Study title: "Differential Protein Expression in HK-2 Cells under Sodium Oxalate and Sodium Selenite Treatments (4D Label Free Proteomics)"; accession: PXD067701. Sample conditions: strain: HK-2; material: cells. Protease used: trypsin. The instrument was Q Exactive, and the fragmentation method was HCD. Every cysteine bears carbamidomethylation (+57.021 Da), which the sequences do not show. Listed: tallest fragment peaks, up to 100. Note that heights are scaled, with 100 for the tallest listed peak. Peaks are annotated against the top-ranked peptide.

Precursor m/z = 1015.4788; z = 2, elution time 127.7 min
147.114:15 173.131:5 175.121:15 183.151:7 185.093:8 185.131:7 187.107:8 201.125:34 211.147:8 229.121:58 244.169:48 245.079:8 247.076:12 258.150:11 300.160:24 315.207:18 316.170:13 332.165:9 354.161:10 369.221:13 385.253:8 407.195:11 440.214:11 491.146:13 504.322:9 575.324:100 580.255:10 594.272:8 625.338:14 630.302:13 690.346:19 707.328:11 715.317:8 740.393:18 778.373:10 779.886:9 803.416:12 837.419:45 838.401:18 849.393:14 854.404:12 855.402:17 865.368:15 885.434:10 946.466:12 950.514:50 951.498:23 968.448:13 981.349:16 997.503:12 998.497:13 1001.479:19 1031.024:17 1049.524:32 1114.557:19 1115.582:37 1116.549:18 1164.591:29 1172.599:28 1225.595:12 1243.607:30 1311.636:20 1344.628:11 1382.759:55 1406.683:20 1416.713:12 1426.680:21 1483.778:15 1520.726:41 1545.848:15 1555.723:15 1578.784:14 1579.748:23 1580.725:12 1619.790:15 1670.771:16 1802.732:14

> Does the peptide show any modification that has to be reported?
No, there is none to report.

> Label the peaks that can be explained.
y1 = 147.114; y2 = 244.169; y3 = 315.207; y5 = 575.324; y6 = 690.346; y7 = 837.419; y8 = 950.514; y10 = 1164.591; y12 = 1426.680; y13 = 1555.723; y13²⁺ = 778.373; y14 = 1670.771; b2 = 229.121; b8 = 981.349; a2 = 201.125; a3 = 332.165; int(MDED) = 491.146

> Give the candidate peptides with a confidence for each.
* VEMDEDFDVIFDPYAPK (confidence 0.90)